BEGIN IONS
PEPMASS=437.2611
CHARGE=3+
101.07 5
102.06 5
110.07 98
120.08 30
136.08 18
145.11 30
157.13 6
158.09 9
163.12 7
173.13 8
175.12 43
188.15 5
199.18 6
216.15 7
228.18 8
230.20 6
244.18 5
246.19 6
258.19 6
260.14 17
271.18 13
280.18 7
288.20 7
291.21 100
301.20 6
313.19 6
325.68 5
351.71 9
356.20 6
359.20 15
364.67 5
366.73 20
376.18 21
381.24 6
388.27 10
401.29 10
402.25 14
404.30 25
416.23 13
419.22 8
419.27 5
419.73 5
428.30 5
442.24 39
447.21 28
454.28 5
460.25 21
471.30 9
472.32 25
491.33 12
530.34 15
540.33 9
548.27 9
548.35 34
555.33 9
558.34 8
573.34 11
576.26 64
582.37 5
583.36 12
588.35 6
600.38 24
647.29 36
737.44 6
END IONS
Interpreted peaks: 175.12 y1 +R, 288.20 y2 +L, 401.29 y3 +L, 472.32 y4 +A, 600.38 y5 +Q, 737.44 y6 +H, 260.14 b1 +[iTRAQ4plex]-D, 359.20 b2 +V, 460.25 b3 +T, 573.34 b4 +L, 419.73 b6^2 +HQ, 158.09 y1-NH3, 271.18 y2-NH3, 583.36 y5-NH3, 442.24 b3-H2O, 555.33 b4-H2O, 313.19 internal QAL, 101.07 Imm-Q, 110.07 Imm-H, 145.11 tag ion
Call: [iTRAQ4plex]-DVTLHQALLR - firm, 99%
Theoretical neutral mass: 1308.7636 Da
Error: -1.6 ppm
Bond coverage: 9 of 9
Protein match: Ran guanine nucleotide release factor (Rangrf, Q9JIB0)
Organism: Mus musculus
Neutral mass: 1308.761 Da
Order not fixed by the main ion series: none

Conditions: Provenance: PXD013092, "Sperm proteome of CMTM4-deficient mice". Organism: Mus musculus. The sample: material: sperm; itraq mix: Cmtm4 knockout and wild type. Proteins were proteolysed with trypsin. Spectrometer: Q Exactive.